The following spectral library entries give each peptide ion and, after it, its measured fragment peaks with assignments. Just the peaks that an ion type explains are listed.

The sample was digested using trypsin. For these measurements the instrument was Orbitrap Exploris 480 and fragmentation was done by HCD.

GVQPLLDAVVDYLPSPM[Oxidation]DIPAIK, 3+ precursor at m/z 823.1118
<peaks>
[101.071,36] [Q immonium]
[129.102,27] [a2]
[136.076,64] [Y immonium]
[147.112,14] [y1]
[157.097,25] [b2]
[185.128,8] [int(AI)]
[285.156,25] [b3]
[428.285,35] [y4]
[439.252,6] [int(PLLD)]
[450.746,20] [y8(2+)]
[510.288,8] [int(PLLDA)]
[542.784,15] [y10(2+)]
[608.374,10] [b6]
[893.501,12] [b9]
[900.479,21] [y8]
[992.581,7] [b10]
[1020.576,22] [y10-64]
[1084.567,100] [y10]
[1107.609,17] [b11]
[1270.673,8] [b12]
[1475.730,6] [y13]
</peaks>
Probability correct: 99%

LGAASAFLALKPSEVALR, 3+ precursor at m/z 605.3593
<peaks>
[120.081,59] [F immonium]
[143.118,100] [a2]
[171.113,96] [b2]
[175.118,40] [y1]
[751.438,21] [y14(2+)]
[771.435,79] [y7]
[822.467,19] [y16(2+)]
[850.986,43] [y17(2+)]
[899.528,30] [y8]
[1012.610,26] [y9]
</peaks>
Probability correct: 99%

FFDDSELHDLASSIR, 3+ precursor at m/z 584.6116
<peaks>
[110.071,5] [H immonium]
[120.081,100] [F immonium]
[175.119,8] [y1]
[267.148,34] [a2]
[295.143,5] [b2]
[449.740,5] [y8(2+)]
[533.307,5] [y5]
[614.320,6] [y11(2+)]
[646.393,5] [y6]
[671.832,6] [y12(2+)]
[729.345,24] [y13(2+)]
[761.415,13] [y7]
[802.881,10] [y14(2+)]
[898.471,13] [y8]
</peaks>
Probability correct: 99%